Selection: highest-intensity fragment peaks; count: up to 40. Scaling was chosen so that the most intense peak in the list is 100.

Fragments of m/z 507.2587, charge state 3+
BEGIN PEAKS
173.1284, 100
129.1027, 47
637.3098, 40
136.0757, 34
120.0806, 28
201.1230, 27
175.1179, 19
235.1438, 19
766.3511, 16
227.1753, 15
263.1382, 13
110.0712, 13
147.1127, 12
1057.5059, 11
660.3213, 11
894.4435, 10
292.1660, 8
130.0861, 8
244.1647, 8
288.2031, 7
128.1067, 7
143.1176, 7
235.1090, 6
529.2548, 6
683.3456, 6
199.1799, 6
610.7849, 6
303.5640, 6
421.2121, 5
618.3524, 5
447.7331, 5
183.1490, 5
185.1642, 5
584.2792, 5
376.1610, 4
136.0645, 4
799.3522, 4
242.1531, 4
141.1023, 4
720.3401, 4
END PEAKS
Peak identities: 175.1179 y(1) +R, 637.3098 y(4) +PFW[Dioxidation], 766.3511 y(5) +E, 894.4435 y(6) +K, 447.7331 y(6)++, 1057.5059 y(7) +Y, 529.2548 y(7)++, 610.7849 y(8)++ +Y, 660.3213 y(9)++ +V, 201.1230 b(2) +SI, 376.1610 y(2)-NH3, 173.1284 a(2), 235.1438 int VY-CO, 263.1382 int VY, 292.1660 int YK, 120.0806 imm F, 136.0757 imm Y
Peptide: SIVYYKEPFW[Dioxidation]R
ID confidence: 0.90
Formula: C74H102N16O19; Monoisotopic mass: 1518.7507 Da; Share of listed intensity explained: 65%; Backbone bonds with an ion: 7 of 10; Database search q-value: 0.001; Measured neutral mass: 1518.754 Da; Stretches of unproven order: S1-I2, P8-W10

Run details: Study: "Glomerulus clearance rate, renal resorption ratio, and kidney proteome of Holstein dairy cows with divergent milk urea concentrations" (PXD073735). Sample source (organism): Bos taurus. Experimental condition: strain: German Holstein; material: kidney cortex and medulla; medium: total mixed ration, 15% crude protein. Digestion was done with trypsin. Spectra from Q Exactive HF.